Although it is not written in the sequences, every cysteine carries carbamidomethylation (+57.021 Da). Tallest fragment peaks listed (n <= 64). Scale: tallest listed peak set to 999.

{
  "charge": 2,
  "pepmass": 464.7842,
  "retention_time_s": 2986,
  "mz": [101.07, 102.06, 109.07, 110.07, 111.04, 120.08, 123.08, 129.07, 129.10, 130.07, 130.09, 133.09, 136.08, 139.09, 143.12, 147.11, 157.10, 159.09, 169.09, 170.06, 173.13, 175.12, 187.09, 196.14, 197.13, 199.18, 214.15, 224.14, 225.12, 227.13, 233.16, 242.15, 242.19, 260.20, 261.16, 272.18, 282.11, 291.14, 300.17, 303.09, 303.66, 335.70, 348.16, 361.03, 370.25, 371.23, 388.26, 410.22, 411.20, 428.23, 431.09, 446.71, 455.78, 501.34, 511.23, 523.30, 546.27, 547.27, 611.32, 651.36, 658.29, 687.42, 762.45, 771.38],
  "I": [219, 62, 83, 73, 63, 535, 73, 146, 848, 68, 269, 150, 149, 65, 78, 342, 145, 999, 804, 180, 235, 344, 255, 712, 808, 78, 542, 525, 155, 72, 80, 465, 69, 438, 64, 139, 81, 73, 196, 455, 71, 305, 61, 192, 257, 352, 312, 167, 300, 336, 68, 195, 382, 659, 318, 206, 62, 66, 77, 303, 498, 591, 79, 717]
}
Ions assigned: {"147.11": "y1", "260.20": "y2", "388.26": "y3", "501.34": "y4", "687.42": "y5", "242.15": "b2", "428.23": "b3", "129.10": "y1-H2O", "130.09": "y1-NH3", "242.19": "y2-H2O", "370.25": "y3-H2O", "371.23": "y3-NH3", "335.70": "y5-NH3++", "224.14": "b2-H2O", "225.12": "b2-NH3", "410.22": "b3-H2O", "411.20": "b3-NH3", "523.30": "b4-H2O", "651.36": "b5-H2O", "101.07": "a1", "214.15": "a2", "455.78": "parent-H2O++", "272.18": "internal LW-CO", "300.17": "internal LW", "159.09": "W immonium"}
Match: QLWLQLK
Certainty: confident, 99%
Intensity explained: 53%
Stretches of unproven order: Q1-L2

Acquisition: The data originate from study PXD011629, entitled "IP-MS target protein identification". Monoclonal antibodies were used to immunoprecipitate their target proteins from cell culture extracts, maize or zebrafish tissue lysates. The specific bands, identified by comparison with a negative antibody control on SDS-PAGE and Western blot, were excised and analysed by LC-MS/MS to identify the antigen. The sample: material: SDS-PAGE gel band of immunoprecipitate; treatment: immunoprecipitation with monoclonal antibody; extract: antibody pull-down, in-gel digest. Peptides were generated by digestion with trypsin. These are HCD spectra.